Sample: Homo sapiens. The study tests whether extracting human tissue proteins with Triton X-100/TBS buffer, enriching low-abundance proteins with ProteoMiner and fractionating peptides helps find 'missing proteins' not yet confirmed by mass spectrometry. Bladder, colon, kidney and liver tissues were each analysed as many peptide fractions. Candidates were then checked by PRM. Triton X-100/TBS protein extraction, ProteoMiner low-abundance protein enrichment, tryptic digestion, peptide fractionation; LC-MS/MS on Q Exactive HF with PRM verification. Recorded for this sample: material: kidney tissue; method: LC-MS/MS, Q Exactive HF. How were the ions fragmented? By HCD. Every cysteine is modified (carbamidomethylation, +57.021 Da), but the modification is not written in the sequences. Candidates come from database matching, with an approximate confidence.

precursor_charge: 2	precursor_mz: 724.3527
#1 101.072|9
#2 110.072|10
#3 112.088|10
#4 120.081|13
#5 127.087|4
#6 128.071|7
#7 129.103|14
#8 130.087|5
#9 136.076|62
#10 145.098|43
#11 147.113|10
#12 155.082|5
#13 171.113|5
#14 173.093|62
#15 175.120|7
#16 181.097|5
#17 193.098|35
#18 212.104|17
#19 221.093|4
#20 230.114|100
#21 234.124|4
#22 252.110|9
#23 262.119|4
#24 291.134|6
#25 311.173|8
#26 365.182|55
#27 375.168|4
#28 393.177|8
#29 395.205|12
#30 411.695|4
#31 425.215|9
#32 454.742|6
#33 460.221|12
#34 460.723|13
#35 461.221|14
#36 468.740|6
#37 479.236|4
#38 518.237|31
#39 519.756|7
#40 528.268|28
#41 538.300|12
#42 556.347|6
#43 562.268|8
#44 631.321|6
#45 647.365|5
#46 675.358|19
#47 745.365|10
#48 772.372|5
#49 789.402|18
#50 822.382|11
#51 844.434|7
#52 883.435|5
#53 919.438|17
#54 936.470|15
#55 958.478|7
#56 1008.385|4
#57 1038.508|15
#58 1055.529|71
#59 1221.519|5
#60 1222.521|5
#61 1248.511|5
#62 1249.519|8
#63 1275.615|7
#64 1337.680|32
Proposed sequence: TAGYPNVNIHNFT (secure)
Calculated mass: 1446.6892 Da; Error: +1.2 ppm; Share of listed intensity explained: 70%; Bonds covered: 8 of 12; Residues the ladder does not order: T1-A2, H10-T13
Fragment ions: 518.237 -> y(4), 631.321 -> y(5), 745.365 -> y(6), 844.434 -> y(7), 958.478 -> y(8), 1055.529 -> y(9), 528.268 -> y(9) 2+, 1275.615 -> y(11), 173.093 -> b(2), 230.114 -> b(3), 393.177 -> b(4), 1038.508 -> y(9)-NH3, 519.756 -> y(9)-NH3 2+, 155.082 -> b(2)-H2O, 212.104 -> b(3)-H2O, 375.168 -> b(4)-H2O, 145.098 -> a(2), 365.182 -> a(4), 193.098 -> int. GY-CO, 221.093 -> int. GY, 234.124 -> int. NF-CO, 252.110 -> int. HN, 262.119 -> int. NF, 311.173 -> int. PNV, 425.215 -> int. PNVN, 479.236 -> int. NIHN, 538.300 -> int. PNVNI, 675.358 -> int. PNVNIH, 110.072 -> imm H, 120.081 -> imm F, 136.076 -> imm Y